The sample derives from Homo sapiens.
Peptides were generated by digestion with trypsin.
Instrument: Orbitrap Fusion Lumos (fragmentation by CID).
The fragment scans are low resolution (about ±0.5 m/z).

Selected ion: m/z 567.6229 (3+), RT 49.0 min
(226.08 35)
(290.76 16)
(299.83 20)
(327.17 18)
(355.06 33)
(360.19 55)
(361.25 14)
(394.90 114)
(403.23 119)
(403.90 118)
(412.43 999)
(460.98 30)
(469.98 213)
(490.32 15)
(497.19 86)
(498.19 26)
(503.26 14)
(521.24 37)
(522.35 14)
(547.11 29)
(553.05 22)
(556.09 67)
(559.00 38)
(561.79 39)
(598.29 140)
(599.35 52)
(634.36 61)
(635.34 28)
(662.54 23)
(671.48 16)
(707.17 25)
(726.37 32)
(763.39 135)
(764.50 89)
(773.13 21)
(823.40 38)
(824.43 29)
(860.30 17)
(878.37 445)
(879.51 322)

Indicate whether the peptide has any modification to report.
Yes, a TMT 6/10/11-plex tag on the N-terminus.

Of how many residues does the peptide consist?
Residues: 13.

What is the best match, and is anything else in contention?
[TMT6plex]-GFSLEDPQTHANR [0.99]

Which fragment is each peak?
360.19 (y(3)), 497.19 (y(4)), 598.29 (y(5)), 299.83 (y(5)(2+)), 726.37 (y(6)), 823.40 (y(7)), 412.43 (y(7)(2+)), 469.98 (y(8)(2+)), 521.24 (b(3)), 763.39 (b(5)), 878.37 (b(6)), 403.23 (y(7)-H2O(2+)), 403.90 (y(7)-NH3(2+)), 361.25 (y(3) 13C), 498.19 (y(4) 13C), 522.35 (b(3) 13C), 599.35 (y(5) 13C), 879.51 (b(6) 13C)

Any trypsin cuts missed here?
No, none.

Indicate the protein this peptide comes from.
Heat shock protein HSP 90-alpha (HSP90AA1, P07900), residues 675 to 687.